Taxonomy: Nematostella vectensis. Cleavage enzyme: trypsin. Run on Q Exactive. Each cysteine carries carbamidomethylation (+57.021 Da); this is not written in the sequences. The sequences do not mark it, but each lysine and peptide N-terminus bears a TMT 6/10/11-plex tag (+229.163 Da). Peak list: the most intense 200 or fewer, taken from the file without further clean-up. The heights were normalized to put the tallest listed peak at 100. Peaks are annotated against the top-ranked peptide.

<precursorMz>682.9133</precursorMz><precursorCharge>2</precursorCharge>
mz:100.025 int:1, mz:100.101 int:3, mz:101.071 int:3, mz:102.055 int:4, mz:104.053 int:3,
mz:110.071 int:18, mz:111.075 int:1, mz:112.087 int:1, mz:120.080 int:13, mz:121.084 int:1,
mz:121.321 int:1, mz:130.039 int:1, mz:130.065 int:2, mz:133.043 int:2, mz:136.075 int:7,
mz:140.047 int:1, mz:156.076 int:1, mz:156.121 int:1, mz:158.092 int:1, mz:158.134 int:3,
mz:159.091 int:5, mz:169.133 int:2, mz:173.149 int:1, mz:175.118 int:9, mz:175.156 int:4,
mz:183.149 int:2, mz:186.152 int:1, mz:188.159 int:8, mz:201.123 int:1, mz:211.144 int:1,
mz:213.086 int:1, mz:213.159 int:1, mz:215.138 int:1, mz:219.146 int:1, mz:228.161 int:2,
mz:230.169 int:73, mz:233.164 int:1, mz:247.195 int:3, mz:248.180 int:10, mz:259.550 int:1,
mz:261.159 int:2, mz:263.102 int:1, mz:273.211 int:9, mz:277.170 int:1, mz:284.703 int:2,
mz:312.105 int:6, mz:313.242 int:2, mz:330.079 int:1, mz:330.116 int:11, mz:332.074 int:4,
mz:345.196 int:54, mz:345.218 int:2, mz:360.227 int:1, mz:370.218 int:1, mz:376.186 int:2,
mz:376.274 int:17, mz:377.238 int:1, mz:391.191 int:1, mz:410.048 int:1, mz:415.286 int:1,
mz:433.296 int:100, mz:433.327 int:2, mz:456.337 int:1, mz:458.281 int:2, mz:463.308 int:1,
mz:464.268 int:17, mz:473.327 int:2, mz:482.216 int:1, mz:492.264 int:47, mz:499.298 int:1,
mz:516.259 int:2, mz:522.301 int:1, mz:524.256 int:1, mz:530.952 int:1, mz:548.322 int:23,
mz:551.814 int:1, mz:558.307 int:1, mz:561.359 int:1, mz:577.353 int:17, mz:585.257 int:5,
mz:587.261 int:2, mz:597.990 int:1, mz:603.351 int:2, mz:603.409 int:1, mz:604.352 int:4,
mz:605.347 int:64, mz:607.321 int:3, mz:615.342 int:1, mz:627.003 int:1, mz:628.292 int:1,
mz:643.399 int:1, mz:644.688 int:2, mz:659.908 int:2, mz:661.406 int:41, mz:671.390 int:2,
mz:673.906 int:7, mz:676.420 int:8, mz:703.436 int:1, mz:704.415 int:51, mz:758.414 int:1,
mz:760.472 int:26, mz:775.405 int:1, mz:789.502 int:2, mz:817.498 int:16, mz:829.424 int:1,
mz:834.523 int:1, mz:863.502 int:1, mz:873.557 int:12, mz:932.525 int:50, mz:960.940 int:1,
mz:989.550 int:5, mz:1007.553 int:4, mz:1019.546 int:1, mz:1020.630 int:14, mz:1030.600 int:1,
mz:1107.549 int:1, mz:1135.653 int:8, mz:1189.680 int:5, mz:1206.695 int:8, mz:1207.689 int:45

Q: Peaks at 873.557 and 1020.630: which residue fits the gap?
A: Gap 147.073: phenylalanine (F), residue mass 147.068.

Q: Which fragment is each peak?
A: 376.274 [y1 +K]; 433.296 [y2 +G]; 548.322 [y3 +D]; 661.406 [y4 +L]; 760.472 [y5 +V]; 873.557 [y6 +L]; 1020.630 [y7 +F]; 345.196 [b1 +D]; 492.264 [b2 +F]; 605.347 [b3 +L]; 704.415 [b4 +V]; 817.498 [b5 +L]; 932.525 [b6 +D]; 989.550 [b7 +G]; 415.286 [y2-H2O]; 643.399 [y4-H2O]; 464.268 [a2]; 577.353 [a3]; 676.420 [a4]; 789.502 [a5]; 673.906 [precursor-H2O++]; 213.159 [LV internal]; 233.164 [FL-CO internal]; 261.159 [FL internal]; 360.227 [FLV internal]; 120.080 [immonium F]; 230.169 [intact tag]; 121.084 [immonium F isotope]

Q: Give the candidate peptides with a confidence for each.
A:
  DFLVLDGK 99%